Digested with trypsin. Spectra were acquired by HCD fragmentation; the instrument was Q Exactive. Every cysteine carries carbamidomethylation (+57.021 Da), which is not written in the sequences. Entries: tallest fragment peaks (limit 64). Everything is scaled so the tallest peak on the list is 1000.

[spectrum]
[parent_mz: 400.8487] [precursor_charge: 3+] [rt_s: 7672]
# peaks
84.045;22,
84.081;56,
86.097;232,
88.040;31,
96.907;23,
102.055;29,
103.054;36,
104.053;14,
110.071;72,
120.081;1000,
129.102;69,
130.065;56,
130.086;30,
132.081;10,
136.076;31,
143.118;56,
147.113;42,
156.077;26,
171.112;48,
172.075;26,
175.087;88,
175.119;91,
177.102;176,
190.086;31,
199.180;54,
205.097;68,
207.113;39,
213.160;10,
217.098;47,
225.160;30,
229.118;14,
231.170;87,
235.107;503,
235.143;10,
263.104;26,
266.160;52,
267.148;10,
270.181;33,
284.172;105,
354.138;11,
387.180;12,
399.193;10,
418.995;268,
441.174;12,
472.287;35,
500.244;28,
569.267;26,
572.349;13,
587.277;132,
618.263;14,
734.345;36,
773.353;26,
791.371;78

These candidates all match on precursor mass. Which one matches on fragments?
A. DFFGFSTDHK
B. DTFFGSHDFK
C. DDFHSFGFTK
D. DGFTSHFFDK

A, that is, DFFGFSTDHK. Ion types: b and y; matched: 8 for A, 1 for B, 1 for C and 1 for D.

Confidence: 99%
Assignments:
imm K-NH3: 84.081
a1: 88.040
imm H: 110.071
imm F: 120.081
y1-H2O: 129.102
y1-NH3: 130.086
y1: 147.113
FG-CO internal: 177.102
FG internal: 205.097
a2: 235.107
b2: 263.104
y2-H2O: 266.160
y2-NH3: 267.148
y2: 284.172
TDH internal: 354.138
y7-H2O²⁺: 387.180
y3: 399.193
STDH internal: 441.174
y4: 500.244
y5-H2O: 569.267
y5: 587.277
y6: 734.345
y7-H2O: 773.353
y7: 791.371